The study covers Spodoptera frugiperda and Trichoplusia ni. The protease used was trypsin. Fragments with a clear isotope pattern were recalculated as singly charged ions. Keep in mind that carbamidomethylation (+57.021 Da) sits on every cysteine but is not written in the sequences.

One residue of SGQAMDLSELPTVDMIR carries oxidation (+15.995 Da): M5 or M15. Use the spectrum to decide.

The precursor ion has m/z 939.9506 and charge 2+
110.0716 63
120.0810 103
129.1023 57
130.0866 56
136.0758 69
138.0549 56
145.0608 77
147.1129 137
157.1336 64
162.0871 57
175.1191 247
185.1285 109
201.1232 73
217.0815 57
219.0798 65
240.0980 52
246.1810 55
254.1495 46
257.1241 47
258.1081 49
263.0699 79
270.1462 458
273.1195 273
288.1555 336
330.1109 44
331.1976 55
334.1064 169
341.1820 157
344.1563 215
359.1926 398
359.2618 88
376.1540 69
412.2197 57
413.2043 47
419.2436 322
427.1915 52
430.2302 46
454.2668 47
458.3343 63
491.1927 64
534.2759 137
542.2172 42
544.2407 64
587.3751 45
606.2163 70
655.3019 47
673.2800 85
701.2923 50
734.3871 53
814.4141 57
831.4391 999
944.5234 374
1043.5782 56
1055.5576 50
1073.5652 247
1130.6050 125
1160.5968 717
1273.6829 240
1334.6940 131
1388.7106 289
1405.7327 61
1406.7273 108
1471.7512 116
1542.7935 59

Localization to M5 is in line with y7 at 831.4391, y8 at 944.5234 and y10 at 1160.5968; localization to M15 is not. Result: site M5, SGQAM(ox)DLSELPTVDMIR.

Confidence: confident, 99%
What each peak is: y1 175.12 | y3 419.24 | y4 534.28 | y6 734.39 | y7 831.44 | y8 944.52 | y9 1073.57 | y10 1160.60 | y11 1273.68 | y12 1388.71 | b2 145.06 | b3 273.12 | b4 344.16 | b5 491.19 | b6 606.22 | y7-17 814.41 | y9-18 1055.56 | y13-64 1471.75 | y14-64 1542.79 | b5-64 427.19 | b6-64 542.22 | b7-64 655.30 | b7-18 701.29 | int(LS) 201.12 | int(SE) 217.08 | int(AM(ox)) 219.08 | int(GQA) 257.12 | int(M(ox)D) 263.07 | int(AM(ox)D) 334.11 | int(M(ox)DL) 376.15 | int(PTVD) 413.20 | int(PTVDM) 544.24